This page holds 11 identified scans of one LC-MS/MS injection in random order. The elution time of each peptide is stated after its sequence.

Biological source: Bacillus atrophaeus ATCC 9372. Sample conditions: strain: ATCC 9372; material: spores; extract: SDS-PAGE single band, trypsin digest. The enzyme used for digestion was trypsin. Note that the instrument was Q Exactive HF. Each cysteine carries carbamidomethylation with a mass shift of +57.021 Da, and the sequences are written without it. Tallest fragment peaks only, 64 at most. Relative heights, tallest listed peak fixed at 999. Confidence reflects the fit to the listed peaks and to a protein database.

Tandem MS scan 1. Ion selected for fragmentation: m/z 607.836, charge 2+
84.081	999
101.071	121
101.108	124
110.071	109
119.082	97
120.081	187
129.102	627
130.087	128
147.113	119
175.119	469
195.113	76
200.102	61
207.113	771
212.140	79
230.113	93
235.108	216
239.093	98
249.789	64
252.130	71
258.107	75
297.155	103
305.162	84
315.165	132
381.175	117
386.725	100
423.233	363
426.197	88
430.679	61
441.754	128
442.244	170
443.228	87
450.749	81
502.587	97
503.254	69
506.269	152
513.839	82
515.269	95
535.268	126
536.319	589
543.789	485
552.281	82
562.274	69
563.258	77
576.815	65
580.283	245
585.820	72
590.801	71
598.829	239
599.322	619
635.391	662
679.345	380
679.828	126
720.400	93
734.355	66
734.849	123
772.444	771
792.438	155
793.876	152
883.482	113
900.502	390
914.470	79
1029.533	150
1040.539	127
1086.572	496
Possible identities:
- KGEQHVITFR | 0.99
Assigned peaks: 84.08 (K-NH3 immonium) | 772.44 (y_6) | 635.39 (y_5) | 599.32 (prec-NH3 2+) | 536.32 (y_4) | 1086.57 (y_9) | 543.79 (y_9 2+) | 175.12 (y_1) | 900.50 (y_7) | 679.35 (b_6) | 423.23 (y_3) | 580.28 (b_5) | 598.83 (prec-H2O 2+) | 120.08 (F immonium) | 442.24 (y_7-NH3 2+) | 792.44 (b_7) | 506.27 (y_8-H2O 2+) | 1029.53 (y_8) | 315.17 (b_3) | 441.75 (y_7-H2O 2+) | 1040.54 (b_9) | 535.27 (y_9-NH3 2+) | 101.11 (a_1) | 101.07 (Q immonium) | 883.48 (y_7-NH3) | 110.07 (H immonium) | 297.16 (b_3-H2O) | 386.73 (y_6 2+) | 515.27 (y_8 2+) | 230.11 (int(EQ-CO)) | 426.20 (b_4-NH3) | 443.23 (b_4) | 305.16 (y_2-NH3) | 450.75 (y_7 2+) | 563.26 (b_5-NH3) | 258.11 (int(EQ)) | 562.27 (b_5-H2O)
Retention time: 29.4 min

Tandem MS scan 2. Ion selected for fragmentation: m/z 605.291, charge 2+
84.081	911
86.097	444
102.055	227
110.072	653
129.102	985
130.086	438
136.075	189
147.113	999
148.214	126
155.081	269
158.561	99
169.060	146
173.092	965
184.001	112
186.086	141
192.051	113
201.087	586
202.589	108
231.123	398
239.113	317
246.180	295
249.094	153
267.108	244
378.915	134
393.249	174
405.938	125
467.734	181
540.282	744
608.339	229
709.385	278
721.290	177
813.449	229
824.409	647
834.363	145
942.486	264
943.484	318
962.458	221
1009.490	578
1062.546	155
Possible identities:
- AEGQDTNTFVK | 0.99
Assigned peaks: 147.11 (y_1) | 129.10 (y_1-H2O) | 173.09 (a_2) | 84.08 (K-NH3 immonium) | 824.41 (y_7) | 201.09 (b_2) | 1009.49 (y_9) | 130.09 (y_1-NH3) | 246.18 (y_2) | 709.39 (y_6) | 608.34 (y_5) | 102.06 (E immonium) | 467.73 (y_8-H2O 2+) | 393.25 (y_3)
Retention time: 37.8 min

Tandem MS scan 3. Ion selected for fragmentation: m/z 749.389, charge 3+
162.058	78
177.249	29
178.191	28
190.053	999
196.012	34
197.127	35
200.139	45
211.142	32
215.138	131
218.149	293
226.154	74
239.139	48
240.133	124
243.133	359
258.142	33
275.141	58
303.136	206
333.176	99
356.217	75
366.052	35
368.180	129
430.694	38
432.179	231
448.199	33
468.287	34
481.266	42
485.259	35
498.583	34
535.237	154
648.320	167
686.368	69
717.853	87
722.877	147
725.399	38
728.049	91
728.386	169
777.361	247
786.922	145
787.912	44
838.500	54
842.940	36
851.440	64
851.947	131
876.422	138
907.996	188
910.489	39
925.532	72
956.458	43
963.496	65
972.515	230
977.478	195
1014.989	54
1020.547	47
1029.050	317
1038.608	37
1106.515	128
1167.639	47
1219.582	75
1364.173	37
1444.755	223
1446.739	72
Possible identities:
- (ac)-M(ox)IEIEKPKIETVEISDDAK | 0.99
Assigned peaks: 190.05 (b_1) | 243.13 (int(IE)) | 1029.05 (y_18 2+) | 218.15 (y_2) | 777.36 (y_7) | 432.18 (b_3) | 972.52 (y_17 2+) | 1444.76 (y_13) | 303.14 (b_2) | 977.48 (y_9) | 908.00 (y_16 2+) | 728.39 (prec-CH4SO 3+ iso1) | 648.32 (y_6) | 535.24 (y_5) | 722.88 (y_13 2+) | 786.92 (y_14 2+) | 876.42 (y_8) | 215.14 (int(IE-CO)) | 368.18 (b_3-CH4SO) | 1106.52 (y_10) | 240.13 (int(EK-H2O)) | 333.18 (y_3) | 728.05 (prec-CH4SO 3+) | 162.06 (a_1) | 1219.58 (y_11) | 356.22 (int(IEI)) | 226.15 (int(KP)) | 686.37 (y_18 3+) | 963.50 (y_17-H2O 2+) | 851.44 (y_15 2+) | 275.14 (a_2) | 1014.99 (b_17 2+) | 239.14 (b_2-CH4SO) | 1020.55 (y_18-NH3 2+) | 200.14 (y_2-H2O) | 481.27 (b_4-CH4SO) | 842.94 (y_15-NH3 2+) | 485.26 (int(IEIE)) | 258.14 (int(EK)) | 448.20 (y_4)
Retention time: 88.6 min

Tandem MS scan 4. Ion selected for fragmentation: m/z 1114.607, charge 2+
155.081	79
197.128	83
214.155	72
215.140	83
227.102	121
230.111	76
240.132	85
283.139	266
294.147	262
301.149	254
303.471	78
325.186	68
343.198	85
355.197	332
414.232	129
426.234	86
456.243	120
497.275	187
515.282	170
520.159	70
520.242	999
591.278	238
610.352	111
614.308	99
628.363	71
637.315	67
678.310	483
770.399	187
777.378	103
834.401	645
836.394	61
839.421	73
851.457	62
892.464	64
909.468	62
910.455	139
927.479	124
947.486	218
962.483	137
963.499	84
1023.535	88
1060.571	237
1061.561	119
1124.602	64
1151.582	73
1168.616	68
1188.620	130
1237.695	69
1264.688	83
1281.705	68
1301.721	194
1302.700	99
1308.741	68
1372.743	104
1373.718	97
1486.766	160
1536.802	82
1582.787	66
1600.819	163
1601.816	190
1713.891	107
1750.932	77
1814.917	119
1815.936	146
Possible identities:
- ATQITLNNALQLIGVSAPEKM(ox) | 0.99
Assigned peaks: 520.24 (y_4) | 834.40 (y_8) | 678.31 (y_6) | 355.20 (int(PEK)) | 283.14 (b_3-H2O) | 294.15 (y_2) | 301.15 (b_3) | 591.28 (y_5) | 1060.57 (y_10) | 947.49 (y_9) | 1301.72 (y_12) | 1601.82 (y_15 iso1) | 770.40 (y_8-CH4SO) | 497.28 (b_5-H2O) | 515.28 (b_5) | 1600.82 (y_15) | 1486.77 (y_14) | 910.46 (b_9-NH3) | 1188.62 (y_11) | 414.23 (b_4) | 927.48 (b_9) | 227.10 (int(PE)) | 456.24 (y_4-CH4SO) | 610.35 (b_6-H2O) | 1713.89 (y_16) | 1372.74 (y_13) | 777.38 (y_7) | 614.31 (y_6-CH4SO) | 1023.54 (b_10-NH3) | 426.23 (int(APEK)) | 343.20 (int(TQI)) | 197.13 (int(IT-H2O)) | 215.14 (int(IT)) | 1264.69 (b_12-NH3) | 155.08 (b_2-H2O) | 230.11 (int(TQ)) | 839.42 (b_8-NH3) | 628.36 (b_6) | 1168.62 (b_11) | 1308.74 (y_13-CH4SO) | 325.19 (int(TQI-H2O)) | 1281.71 (b_12) | 909.47 (b_9-H2O)
Retention time: 116.8 min

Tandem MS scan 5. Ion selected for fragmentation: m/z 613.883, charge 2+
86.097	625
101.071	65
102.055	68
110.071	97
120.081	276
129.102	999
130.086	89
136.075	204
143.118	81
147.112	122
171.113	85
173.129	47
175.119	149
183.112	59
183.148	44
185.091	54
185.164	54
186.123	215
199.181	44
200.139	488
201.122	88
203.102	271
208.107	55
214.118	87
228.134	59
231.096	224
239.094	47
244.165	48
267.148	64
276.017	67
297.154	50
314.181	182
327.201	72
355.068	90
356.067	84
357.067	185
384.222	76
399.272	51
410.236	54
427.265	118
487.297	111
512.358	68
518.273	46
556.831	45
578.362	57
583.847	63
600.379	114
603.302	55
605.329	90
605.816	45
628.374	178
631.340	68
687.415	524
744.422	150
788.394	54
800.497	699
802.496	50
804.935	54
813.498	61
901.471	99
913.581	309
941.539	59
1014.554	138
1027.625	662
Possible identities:
- AKNILSLALQR | 0.99
Assigned peaks: 800.50 (y_7) | 1027.63 (y_9) | 86.10 (L/I immonium) | 687.42 (y_6) | 200.14 (b_2) | 913.58 (y_8) | 314.18 (b_3) | 175.12 (y_1) | 427.27 (b_4) | 600.38 (y_5) | 487.30 (y_4) | 201.12 (int(LS)) | 101.07 (Q immonium) | 183.11 (b_2-NH3) | 228.13 (int(NI)) | 578.36 (y_10 2+) | 410.24 (b_4-NH3) | 399.27 (a_4) | 297.15 (b_3-NH3) | 173.13 (int(LS-CO))
Retention time: 78.6 min

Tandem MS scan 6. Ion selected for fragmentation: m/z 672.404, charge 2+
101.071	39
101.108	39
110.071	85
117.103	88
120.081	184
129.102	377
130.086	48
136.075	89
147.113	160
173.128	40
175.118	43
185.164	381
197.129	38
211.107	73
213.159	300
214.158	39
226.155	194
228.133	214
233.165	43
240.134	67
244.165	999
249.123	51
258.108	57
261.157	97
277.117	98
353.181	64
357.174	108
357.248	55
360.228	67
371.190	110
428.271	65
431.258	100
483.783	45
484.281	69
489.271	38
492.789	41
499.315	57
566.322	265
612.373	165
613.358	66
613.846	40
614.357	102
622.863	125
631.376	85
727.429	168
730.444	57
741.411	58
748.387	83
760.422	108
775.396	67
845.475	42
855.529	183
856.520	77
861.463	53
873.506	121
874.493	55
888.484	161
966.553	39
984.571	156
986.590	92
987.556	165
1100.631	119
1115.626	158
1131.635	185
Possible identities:
- VLFEKLDAALPK | 0.99
Assigned peaks: 244.17 (y_2) | 185.16 (a_2) | 129.10 (y_1-H2O) | 213.16 (b_2) | 566.32 (y_10 2+) | 226.16 (y_2-H2O) | 1131.64 (y_10) | 120.08 (F immonium) | 855.53 (y_8) | 727.43 (y_7) | 987.56 (b_9) | 147.11 (y_1) | 984.57 (y_9) | 622.86 (y_11 2+) | 1100.63 (b_10) | 371.19 (int(LDAA)) | 614.36 (y_6) | 277.12 (int(FE)) | 484.28 (y_9-NH3 2+) | 360.23 (b_3) | 428.27 (y_8 2+) | 499.32 (y_5) | 730.44 (b_6) | 258.11 (int(DAA)) | 357.25 (y_3) | 249.12 (int(FE-CO)) | 130.09 (y_1-NH3) | 483.78 (y_9-H2O 2+) | 845.48 (b_7) | 492.79 (y_9 2+) | 966.55 (y_9-H2O) | 101.11 (K immonium) | 489.27 (b_4)
Likely also present: VQELLETVGLNK, 2+, precursor 671.88. Ions: 228.13 (b_2) | 261.16 (y_2) | 357.17 (b_3) | 431.26 (y_4) | 631.38 (y_6) | 760.42 (y_7) | 873.51 (y_8) | 986.59 (y_9) | 1115.63 (y_10)
Retention time: 90.8 min

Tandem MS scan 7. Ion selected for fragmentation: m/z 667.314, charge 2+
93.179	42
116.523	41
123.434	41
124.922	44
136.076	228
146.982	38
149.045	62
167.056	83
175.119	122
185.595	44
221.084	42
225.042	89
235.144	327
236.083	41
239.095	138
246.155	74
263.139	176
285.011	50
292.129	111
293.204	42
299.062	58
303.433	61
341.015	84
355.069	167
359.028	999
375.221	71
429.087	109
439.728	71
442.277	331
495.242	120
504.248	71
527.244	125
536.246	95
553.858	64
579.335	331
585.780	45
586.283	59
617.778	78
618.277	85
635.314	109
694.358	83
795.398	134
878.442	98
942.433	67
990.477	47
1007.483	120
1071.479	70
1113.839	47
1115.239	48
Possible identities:
- VYEM(ox)TDHPVAR | 0.99
Assigned peaks: 442.28 (y_4) | 579.34 (y_5) | 235.14 (a_2) | 136.08 (Y immonium) | 263.14 (b_2) | 795.40 (y_7) | 527.24 (y_9-H2O 2+) | 175.12 (y_1) | 1007.48 (y_9-CH4SO) | 635.31 (prec-CH4SO 2+) | 878.44 (y_8-CH4SO) | 536.25 (y_9 2+) | 618.28 (y_10 2+ iso1) | 694.36 (y_6) | 617.78 (y_10 2+) | 246.16 (y_2) | 504.25 (y_9-CH4SO 2+) | 1071.48 (y_9) | 942.43 (y_8) | 586.28 (y_10-CH4SO 2+ iso1) | 585.78 (y_10-CH4SO 2+)
Retention time: 23.7 min

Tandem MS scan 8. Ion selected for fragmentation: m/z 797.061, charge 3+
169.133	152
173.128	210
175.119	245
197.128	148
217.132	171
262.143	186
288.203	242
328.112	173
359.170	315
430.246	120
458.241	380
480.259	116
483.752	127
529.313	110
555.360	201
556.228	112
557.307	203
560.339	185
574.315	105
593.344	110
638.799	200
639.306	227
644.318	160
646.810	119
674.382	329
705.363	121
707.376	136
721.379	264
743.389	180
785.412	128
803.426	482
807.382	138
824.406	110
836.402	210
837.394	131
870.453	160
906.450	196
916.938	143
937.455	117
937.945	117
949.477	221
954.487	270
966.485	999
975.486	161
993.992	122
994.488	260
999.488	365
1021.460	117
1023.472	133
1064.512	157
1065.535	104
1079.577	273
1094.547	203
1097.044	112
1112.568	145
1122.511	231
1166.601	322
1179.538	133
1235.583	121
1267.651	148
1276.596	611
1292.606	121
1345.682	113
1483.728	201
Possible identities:
- VPFNVWYSETSLYENGKIDK | 0.99
Assigned peaks: 966.49 (y_8) | 803.43 (y_7) | 458.24 (b_4) | 674.38 (y_6) | 1166.60 (y_10) | 359.17 (int(PFN)) | 1079.58 (y_9) | 1122.51 (b_9) | 557.31 (b_5) | 1483.73 (y_13) | 906.45 (b_7) | 262.14 (y_2) | 560.34 (y_5) | 743.39 (b_6) | 644.32 (int(PFNVW)) | 1064.51 (b_18 2+) | 169.13 (a_2) | 1267.65 (y_11) | 197.13 (b_2) | 916.94 (y_15 2+) | 807.38 (int(PFNVWY)) | 785.41 (y_7-H2O) | 483.75 (y_8 2+) | 1292.61 (b_11-H2O) | 430.25 (a_4) | 529.31 (a_5)
Likely also present: GVSHVINYELPDDLDFYVHR, 3+, precursor 796.73. Ions: 175.12 (y_1) | 480.26 (b_5) | 593.34 (b_6) | 721.38 (y_5) | 836.40 (y_6) | 999.49 (b_9) | 1112.57 (b_10) | 1179.54 (y_9) | 1276.60 (y_10)
Retention time: 105.4 min

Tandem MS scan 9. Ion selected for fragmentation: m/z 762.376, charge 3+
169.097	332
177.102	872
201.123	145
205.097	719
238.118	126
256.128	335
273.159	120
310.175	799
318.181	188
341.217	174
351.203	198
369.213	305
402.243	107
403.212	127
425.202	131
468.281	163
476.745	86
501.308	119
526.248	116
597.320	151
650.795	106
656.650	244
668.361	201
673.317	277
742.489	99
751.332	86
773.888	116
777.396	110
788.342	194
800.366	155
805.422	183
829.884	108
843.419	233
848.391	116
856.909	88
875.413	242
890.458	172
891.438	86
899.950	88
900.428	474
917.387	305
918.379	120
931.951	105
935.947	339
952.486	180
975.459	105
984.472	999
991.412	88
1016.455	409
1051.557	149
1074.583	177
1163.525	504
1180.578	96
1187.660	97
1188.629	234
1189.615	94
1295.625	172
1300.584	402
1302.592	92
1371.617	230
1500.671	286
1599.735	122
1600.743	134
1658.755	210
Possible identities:
- GFIPASLVEAHFVEDFTDYK | 0.99
Assigned peaks: 984.47 (y_17 2+) | 177.10 (a_2) | 310.18 (y_2) | 205.10 (b_2) | 1163.53 (y_9) | 900.43 (y_15 2+) | 1016.46 (y_8) | 1300.58 (y_10) | 935.95 (y_16 2+) | 256.13 (int(PAS)) | 169.10 (int(PA)) | 917.39 (y_7) | 369.21 (int(IPAS)) | 1500.67 (y_12) | 673.32 (y_5) | 656.65 (y_17 3+) | 1371.62 (y_11) | 788.34 (y_6) | 318.18 (b_3) | 468.28 (int(PASLV)) | 800.37 (y_13 2+) | 597.32 (int(PASLVE)) | 201.12 (int(SL)) | 1600.74 (y_13 iso1) | 425.20 (y_3) | 238.12 (int(PAS-H2O)) | 1599.74 (y_13) | 526.25 (y_4) | 848.39 (y_14-NH3 2+) | 650.80 (y_10 2+) | 975.46 (y_17-H2O 2+) | 856.91 (y_14 2+)
Retention time: 115.2 min

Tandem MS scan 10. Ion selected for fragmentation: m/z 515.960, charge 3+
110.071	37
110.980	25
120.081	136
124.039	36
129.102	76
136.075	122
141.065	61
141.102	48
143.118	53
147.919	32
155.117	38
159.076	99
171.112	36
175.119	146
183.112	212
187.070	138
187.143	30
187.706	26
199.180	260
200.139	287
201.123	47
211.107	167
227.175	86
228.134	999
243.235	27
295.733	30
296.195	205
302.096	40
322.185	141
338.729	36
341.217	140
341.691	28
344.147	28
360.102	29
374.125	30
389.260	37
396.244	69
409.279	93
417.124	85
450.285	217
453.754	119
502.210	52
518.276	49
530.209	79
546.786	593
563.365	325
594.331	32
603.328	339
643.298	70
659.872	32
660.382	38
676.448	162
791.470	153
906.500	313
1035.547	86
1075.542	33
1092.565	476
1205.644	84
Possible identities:
- LNIIGEDDIIKFR | 0.99
Assigned peaks: 228.13 (b_2) | 546.79 (y_9 2+) | 1092.57 (y_9) | 603.33 (y_10 2+) | 563.37 (y_4) | 906.50 (y_7) | 200.14 (a_2) | 199.18 (int(II-CO)) | 450.29 (y_3) | 211.11 (b_2-NH3) | 676.45 (y_5) | 791.47 (y_6) | 175.12 (y_1) | 322.19 (y_2) | 341.22 (b_3) | 187.07 (int(GE)) | 120.08 (F immonium) | 453.75 (y_7 2+) | 159.08 (int(GE-CO)) | 227.18 (int(II)) | 1035.55 (y_8) | 417.12 (int(GEDD)) | 1205.64 (y_10) | 396.24 (y_6 2+) | 143.12 (int(IG-CO)) | 518.28 (y_8 2+) | 302.10 (int(GED)) | 171.11 (int(IG)) | 338.73 (y_5 2+) | 1075.54 (y_9-NH3) | 659.87 (y_11 2+) | 360.10 (int(EDD)) | 344.15 (int(DDI))
Retention time: 104.4 min

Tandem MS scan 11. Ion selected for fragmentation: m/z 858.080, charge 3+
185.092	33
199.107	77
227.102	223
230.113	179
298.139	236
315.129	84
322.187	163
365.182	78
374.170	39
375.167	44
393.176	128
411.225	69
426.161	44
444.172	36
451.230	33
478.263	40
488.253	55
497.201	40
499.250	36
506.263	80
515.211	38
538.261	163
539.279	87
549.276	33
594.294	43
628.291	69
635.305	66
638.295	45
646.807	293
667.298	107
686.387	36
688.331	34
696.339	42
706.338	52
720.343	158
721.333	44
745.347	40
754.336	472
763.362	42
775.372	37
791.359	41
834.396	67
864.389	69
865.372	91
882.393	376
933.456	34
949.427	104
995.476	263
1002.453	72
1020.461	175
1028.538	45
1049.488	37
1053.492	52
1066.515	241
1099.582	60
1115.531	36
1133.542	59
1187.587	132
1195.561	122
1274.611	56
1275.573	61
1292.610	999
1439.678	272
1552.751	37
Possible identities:
- SAAYIEAGADAIFPEALQSESEFR | 0.99
Assigned peaks: 1292.61 (y_11) | 754.34 (y_6) | 882.39 (y_7) | 646.81 (y_11 2+) | 1439.68 (y_12) | 995.48 (y_8) | 1066.52 (y_9) | 298.14 (int(PEA)) | 227.10 (int(PE)) | 230.11 (b_3) | 1020.46 (b_11) | 538.26 (y_4) | 322.19 (y_2) | 720.34 (y_12 2+) | 393.18 (b_4) | 1195.56 (y_10) | 667.30 (y_5) | 949.43 (b_10) | 865.37 (y_7-NH3) | 539.28 (int(PEALQ)) | 315.13 (int(AGAD)) | 506.26 (b_5) | 365.18 (a_4) | 199.11 (int(PE-CO)) | 1002.45 (b_11-H2O) | 411.23 (int(PEAL)) | 864.39 (y_7-H2O) | 834.40 (b_9) | 635.31 (b_6) | 1275.57 (y_11-NH3) | 1133.54 (b_12) | 1274.61 (y_11-H2O) | 488.25 (b_5-H2O) | 706.34 (b_7) | 638.30 (y_11-NH3 2+) | 375.17 (b_4-H2O) | 763.36 (b_8) | 745.35 (b_8-H2O) | 478.26 (a_5) | 374.17 (int(FPE)) | 1049.49 (y_9-NH3) | 1552.75 (y_13) | 1115.53 (b_12-H2O) | 688.33 (b_7-H2O) | 451.23 (y_3)
Retention time: 114.9 min